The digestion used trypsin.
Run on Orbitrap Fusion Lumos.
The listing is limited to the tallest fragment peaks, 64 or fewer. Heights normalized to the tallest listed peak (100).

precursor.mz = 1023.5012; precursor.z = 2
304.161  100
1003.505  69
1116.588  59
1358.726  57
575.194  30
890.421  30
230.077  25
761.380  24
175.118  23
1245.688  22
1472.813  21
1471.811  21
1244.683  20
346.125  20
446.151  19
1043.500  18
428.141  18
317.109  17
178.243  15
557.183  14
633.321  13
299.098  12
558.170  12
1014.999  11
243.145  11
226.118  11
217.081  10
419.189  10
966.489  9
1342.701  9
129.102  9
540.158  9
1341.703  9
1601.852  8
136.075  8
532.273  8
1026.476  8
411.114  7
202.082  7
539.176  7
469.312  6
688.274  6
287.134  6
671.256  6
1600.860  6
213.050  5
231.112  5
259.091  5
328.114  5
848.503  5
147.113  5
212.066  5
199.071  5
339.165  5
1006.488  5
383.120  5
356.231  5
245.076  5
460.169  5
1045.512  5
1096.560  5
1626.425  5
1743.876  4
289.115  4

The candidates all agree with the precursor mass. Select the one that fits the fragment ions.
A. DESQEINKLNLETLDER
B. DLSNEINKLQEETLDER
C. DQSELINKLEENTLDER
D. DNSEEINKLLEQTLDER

Choice D, DNSEEINKLLEQTLDER. Tally of matched b and y ions: 7 for A, 5 for B, 6 for C and 19 for D.

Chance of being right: 99%
Peaks accounted for: 175.118 = y1, 199.071 = int SE-H2O, 202.082 = a2, 212.066 = b2-H2O, 213.050 = b2-NH3, 217.081 = int SE, 230.077 = b2, 243.145 = int NK, 245.076 = int DE, 259.091 = int EE, 287.134 = y2-NH3, 289.115 = a3, 299.098 = b3-H2O, 304.161 = y2, 317.109 = b3, 328.114 = int SEE-H2O, 346.125 = int SEE, 356.231 = int INK, 419.189 = y3, 428.141 = b4-H2O, 446.151 = b4, 460.169 = int NSEE, 469.312 = int INKL, 532.273 = y4, 557.183 = b5-H2O, 558.170 = b5-NH3, 575.194 = b5, 633.321 = y5, 671.256 = b6-NH3, 688.274 = b6, 761.380 = y6, 890.421 = y7, 1003.505 = y8, 1026.476 = b9-NH3, 1043.500 = b9, 1116.588 = y9, 1244.683 = y10, 1245.688 = y10 isotope, 1341.703 = y11-NH3, 1342.701 = y11-NH3 isotope, 1358.726 = y11, 1471.811 = y12, 1472.813 = y12 isotope, 1600.860 = y13, 1601.852 = y13 isotope